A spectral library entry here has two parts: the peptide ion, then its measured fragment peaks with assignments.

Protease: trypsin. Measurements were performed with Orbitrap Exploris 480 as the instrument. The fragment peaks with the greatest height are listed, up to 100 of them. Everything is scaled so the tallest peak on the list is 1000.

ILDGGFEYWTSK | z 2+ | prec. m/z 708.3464
BEGIN PEAKS
110.071 / 54
120.081 / 149 = Imm-F
129.102 / 77 = y1-H2O
130.086 / 33 = y1-NH3
136.076 / 79 = Imm-Y
143.118 / 22
147.113 / 82 = y1
153.102 / 29
157.133 / 29
159.092 / 51 = Imm-W
171.113 / 23
173.128 / 20
175.119 / 40
185.129 / 29
185.165 / 239
197.129 / 23
199.181 / 502 = a2
201.106 / 51
201.123 / 52
213.160 / 455
215.139 / 29
227.176 / 132 = b2
229.101 / 29
230.078 / 25 = int(DGG)
230.114 / 27
233.165 / 19
234.145 / 54 = y2
235.108 / 22
245.113 / 18
259.122 / 18
260.197 / 46
277.119 / 23 = int(FE)
286.139 / 26 = int(LDG)
312.229 / 23
335.193 / 113 = y3
342.203 / 33 = b3
358.141 / 36
371.230 / 18
373.280 / 30
377.146 / 35 = int(DGGF)
389.240 / 20
391.161 / 23 = int(GGFE)
457.229 / 37
473.170 / 44
487.251 / 22
502.323 / 36
503.263 / 22 = y4-H2O
506.189 / 56
521.272 / 191 = y4
554.225 / 25
602.213 / 87
616.244 / 21
631.365 / 40
637.268 / 18
641.258 / 25
647.246 / 19
651.233 / 17
669.249 / 62
684.336 / 175 = y5
687.301 / 26
699.296 / 21
712.307 / 19
715.297 / 76
740.305 / 23
746.394 / 47
747.285 / 22
795.368 / 19 = y6-H2O
811.417 / 21
813.375 / 131 = y6
816.346 / 19
827.330 / 25
844.338 / 169
855.330 / 51
875.436 / 166
880.326 / 21
884.502 / 93
886.507 / 267
910.491 / 22
943.411 / 18 = y7-NH3
956.372 / 20
957.425 / 69
960.446 / 76 = y7
975.474 / 19
979.397 / 25
998.597 / 19
1006.477 / 162
1017.467 / 85 = y8
1056.475 / 26 = y9-H2O
1074.488 / 287 = y9
1083.484 / 19
1103.529 / 1000
1135.491 / 18
1171.506 / 45 = y10-H2O
1172.493 / 44 = y10-NH3
1189.515 / 729 = y10
1202.601 / 95
1284.597 / 24 = y11-H2O
1302.600 / 182 = y11
1473.593 / 18
1685.755 / 18
END PEAKS
Estimated confidence: 99%